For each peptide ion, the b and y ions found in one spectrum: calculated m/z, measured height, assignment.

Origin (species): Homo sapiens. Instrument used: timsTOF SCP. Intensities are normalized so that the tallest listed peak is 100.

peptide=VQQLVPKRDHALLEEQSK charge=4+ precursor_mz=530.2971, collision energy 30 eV
-----
  mass_to_charge 228.1343; y 56; annotation b_2
  mass_to_charge 234.1448; y 24; annotation y_2
  mass_to_charge 246.1266; y 54; annotation y_4^2
  mass_to_charge 356.1928; y 53; annotation b_3
  mass_to_charge 362.2034; y 98; annotation y_3
  mass_to_charge 469.2769; y 73; annotation b_4
  mass_to_charge 491.2460; y 54; annotation y_4
  mass_to_charge 527.7800; y 80; annotation y_9^2
  mass_to_charge 568.3453; y 33; annotation b_5
  mass_to_charge 601.3436; y 56; annotation b_10^2
  mass_to_charge 620.2886; y 88; annotation y_5
  mass_to_charge 636.8622; y 44; annotation b_11^2
  mass_to_charge 663.3441; y 23; annotation y_11^2
  mass_to_charge 693.4042; y 58; annotation b_12^2
  mass_to_charge 727.3915; y 84; annotation y_12^2
  mass_to_charge 733.3727; y 52; annotation y_6
  mass_to_charge 775.9179; y 100; annotation y_13^2
  mass_to_charge 825.4521; y 40; annotation y_14^2
  mass_to_charge 846.4567; y 66; annotation y_7
  mass_to_charge 878.9888; y 73; annotation b_15^2
  mass_to_charge 881.9941; y 52; annotation y_15^2
  mass_to_charge 917.4938; y 30; annotation y_8
-----

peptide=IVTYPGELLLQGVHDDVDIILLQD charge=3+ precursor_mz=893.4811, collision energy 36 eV
-----
  mass_to_charge 262.1034; y 60; annotation y_2
  mass_to_charge 375.1874; y 100; annotation y_3
  mass_to_charge 477.2708; y 50; annotation b_4
  mass_to_charge 488.2715; y 67; annotation y_4
  mass_to_charge 829.4666; y 94; annotation y_7
  mass_to_charge 983.0018; y 36; annotation b_18^2
  mass_to_charge 1039.5438; y 29; annotation b_19^2
-----

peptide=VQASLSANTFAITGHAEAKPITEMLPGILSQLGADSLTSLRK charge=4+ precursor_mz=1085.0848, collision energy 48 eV
-----
  mass_to_charge 228.1343; y 96; annotation b_2
  mass_to_charge 299.1714; y 87; annotation b_3
  mass_to_charge 386.2034; y 59; annotation b_4
  mass_to_charge 402.7505; y 100; annotation y_7^2
  mass_to_charge 416.2980; y 55; annotation y_3
  mass_to_charge 499.2875; y 36; annotation b_5
  mass_to_charge 503.3300; y 46; annotation y_4
  mass_to_charge 524.2933; y 64; annotation y_10^2
  mass_to_charge 580.8353; y 50; annotation y_11^2
  mass_to_charge 586.3195; y 6; annotation b_6
  mass_to_charge 657.3566; y 62; annotation b_7
  mass_to_charge 771.3995; y 74; annotation b_8
  mass_to_charge 804.4938; y 29; annotation y_7
  mass_to_charge 878.5018; y 51; annotation y_17^2
  mass_to_charge 990.5579; y 30; annotation y_9
  mass_to_charge 1047.5793; y 23; annotation y_10
  mass_to_charge 1054.5604; y 88; annotation b_21^2
  mass_to_charge 1160.6633; y 16; annotation y_11
  mass_to_charge 1203.6368; y 6; annotation b_12
  mass_to_charge 1220.6776; y 35; annotation y_23^2
  mass_to_charge 1291.6678; y 36; annotation b_25^2
  mass_to_charge 1375.7540; y 36; annotation y_13
  mass_to_charge 1645.8763; y 6; annotation b_32^2
-----

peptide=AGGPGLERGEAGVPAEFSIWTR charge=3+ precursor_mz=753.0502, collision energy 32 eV
-----
  mass_to_charge 405.2189; y 30; annotation y_6^2
  mass_to_charge 453.2456; y 9; annotation b_6
  mass_to_charge 462.2459; y 17; annotation y_3
  mass_to_charge 498.2489; y 18; annotation b_11^2
  mass_to_charge 526.7596; y 46; annotation b_12^2
  mass_to_charge 553.7851; y 100; annotation y_9^2
  mass_to_charge 575.3300; y 13; annotation y_4
  mass_to_charge 576.2938; y 44; annotation b_13^2
  mass_to_charge 582.2882; y 10; annotation b_7
  mass_to_charge 603.3193; y 29; annotation y_10^2
  mass_to_charge 624.8202; y 20; annotation b_14^2
  mass_to_charge 660.3387; y 11; annotation b_15^2
  mass_to_charge 662.3621; y 16; annotation y_5
  mass_to_charge 667.3486; y 4; annotation y_12^2
  mass_to_charge 724.8600; y 17; annotation b_16^2
  mass_to_charge 738.3893; y 5; annotation b_8
  mass_to_charge 798.3943; y 22; annotation b_17^2
  mass_to_charge 809.4304; y 24; annotation y_6
  mass_to_charge 841.9103; y 17; annotation b_18^2
  mass_to_charge 924.4534; y 19; annotation b_10
  mass_to_charge 938.4730; y 19; annotation y_7
  mass_to_charge 959.4945; y 16; annotation y_17^2
  mass_to_charge 995.4905; y 20; annotation b_11
  mass_to_charge 1009.5101; y 10; annotation y_8
  mass_to_charge 1052.5120; y 13; annotation b_12
  mass_to_charge 1106.5629; y 12; annotation y_9
  mass_to_charge 1151.5803; y 15; annotation b_13
-----

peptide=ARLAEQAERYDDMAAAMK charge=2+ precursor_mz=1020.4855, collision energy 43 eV
-----
  mass_to_charge 622.3051; y 54; annotation y_6
  mass_to_charge 669.3679; y 100; annotation b_6
  mass_to_charge 737.3320; y 60; annotation y_7
  mass_to_charge 852.3590; y 86; annotation y_8
  mass_to_charge 1025.5487; y 42; annotation b_9
  mass_to_charge 1699.7415; y 41; annotation y_15
-----

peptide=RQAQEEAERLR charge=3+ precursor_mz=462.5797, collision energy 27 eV
-----
  mass_to_charge 222.6557; y 13; annotation y_3^2
  mass_to_charge 288.2030; y 47; annotation y_2
  mass_to_charge 322.6956; y 100; annotation y_5^2
  mass_to_charge 356.2041; y 41; annotation b_3
  mass_to_charge 371.6776; y 32; annotation b_6^2
  mass_to_charge 387.2169; y 64; annotation y_6^2
  mass_to_charge 444.3041; y 40; annotation y_3
  mass_to_charge 451.7382; y 37; annotation y_7^2
  mass_to_charge 484.2627; y 15; annotation b_4
  mass_to_charge 515.7675; y 49; annotation y_8^2
  mass_to_charge 549.7679; y 33; annotation b_9^2
  mass_to_charge 551.2860; y 17; annotation y_9^2
  mass_to_charge 573.3467; y 33; annotation y_4
  mass_to_charge 606.3100; y 51; annotation b_10^2
  mass_to_charge 613.3052; y 34; annotation b_5
  mass_to_charge 615.3153; y 62; annotation y_10^2
  mass_to_charge 644.3839; y 20; annotation y_5
  mass_to_charge 742.3478; y 26; annotation b_6
  mass_to_charge 773.4265; y 32; annotation y_6
  mass_to_charge 813.3849; y 36; annotation b_7
  mass_to_charge 902.4690; y 16; annotation y_7
  mass_to_charge 1030.5276; y 21; annotation y_8
-----